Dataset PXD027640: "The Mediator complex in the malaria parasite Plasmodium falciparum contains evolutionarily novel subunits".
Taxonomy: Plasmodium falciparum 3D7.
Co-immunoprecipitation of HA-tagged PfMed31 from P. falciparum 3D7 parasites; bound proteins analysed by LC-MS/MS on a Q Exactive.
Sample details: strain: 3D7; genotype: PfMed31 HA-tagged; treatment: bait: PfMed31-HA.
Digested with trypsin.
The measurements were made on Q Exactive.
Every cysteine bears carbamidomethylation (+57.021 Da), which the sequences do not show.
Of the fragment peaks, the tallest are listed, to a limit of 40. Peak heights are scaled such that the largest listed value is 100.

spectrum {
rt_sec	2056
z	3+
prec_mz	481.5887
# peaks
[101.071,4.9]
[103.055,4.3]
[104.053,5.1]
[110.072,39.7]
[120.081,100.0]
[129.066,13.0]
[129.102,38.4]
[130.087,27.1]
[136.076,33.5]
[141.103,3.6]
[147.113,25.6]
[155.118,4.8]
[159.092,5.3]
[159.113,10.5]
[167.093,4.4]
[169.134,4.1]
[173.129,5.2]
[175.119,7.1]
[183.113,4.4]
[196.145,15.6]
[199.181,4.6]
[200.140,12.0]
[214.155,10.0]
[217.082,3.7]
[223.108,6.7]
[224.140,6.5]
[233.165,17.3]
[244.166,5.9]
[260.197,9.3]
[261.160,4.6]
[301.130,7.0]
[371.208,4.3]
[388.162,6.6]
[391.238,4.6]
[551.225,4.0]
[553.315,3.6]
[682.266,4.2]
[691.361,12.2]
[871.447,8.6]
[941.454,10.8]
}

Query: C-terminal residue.
K (lysine).

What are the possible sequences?
QIFLSYHYMLK
Certainty: near certain

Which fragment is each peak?
y(1)+ (147.113) | y(2)+ (260.197) | y(3)+ (391.238) | y(5)+ (691.361) | y(7)+ (941.454) | y(1)-H2O+ (129.102) | y(1)-NH3+ (130.087) | b(2)-H2O+ (224.140) | b(3)-H2O+ (371.208) | b(7)-H2O+ (871.447) | a(1)+ (101.071) | a(2)+ (214.155) | internal-IF-CO (233.165) | internal-IF (261.160) | internal-YH (301.130) | internal-SYH (388.162) | internal-SYHY (551.225) | immonium M (104.053) | immonium H (110.072) | immonium F (120.081) | immonium Y (136.076)

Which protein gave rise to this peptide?
tRNA (guanine(9)-N(1))-methyltransferase (PF3D7_1119100, Q8IIH6), residues 136 to 146.

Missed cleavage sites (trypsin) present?
Missed sites: 0.

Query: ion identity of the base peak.
The ion at m/z 120.081 is immonium F, corresponding to the immonium ion of phenylalanine.

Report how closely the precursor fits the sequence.
The mass error is +1.0 ppm, as the calculated m/z is 481.5882.